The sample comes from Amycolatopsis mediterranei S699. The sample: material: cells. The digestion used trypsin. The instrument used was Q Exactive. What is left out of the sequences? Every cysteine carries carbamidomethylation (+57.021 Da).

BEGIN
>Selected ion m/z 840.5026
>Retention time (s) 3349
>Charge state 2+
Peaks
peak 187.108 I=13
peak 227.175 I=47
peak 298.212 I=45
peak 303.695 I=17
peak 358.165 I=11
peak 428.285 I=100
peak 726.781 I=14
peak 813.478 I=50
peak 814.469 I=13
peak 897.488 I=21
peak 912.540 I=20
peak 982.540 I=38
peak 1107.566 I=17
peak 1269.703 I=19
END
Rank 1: LLAIDELVSQGLPLAK (0.90)
Calculated mass: 1678.9869 Da | Mass error: +2.2 ppm | Intensity explained: 69% | Bond coverage: 6 of 15 | From protein: Uncharacterized protein (RAM_47325, A0A9R0P8Q7) | Residues: 191-206 | Order not shown by the fragments: D5-L7, S9-L12, P13-K16
Interpreted peaks: internal-VS at 187.108, b_2 at 227.175, b_3 at 298.212, y_4 at 428.285, y_8 at 813.478, y_9 at 912.540, y_12 at 1269.703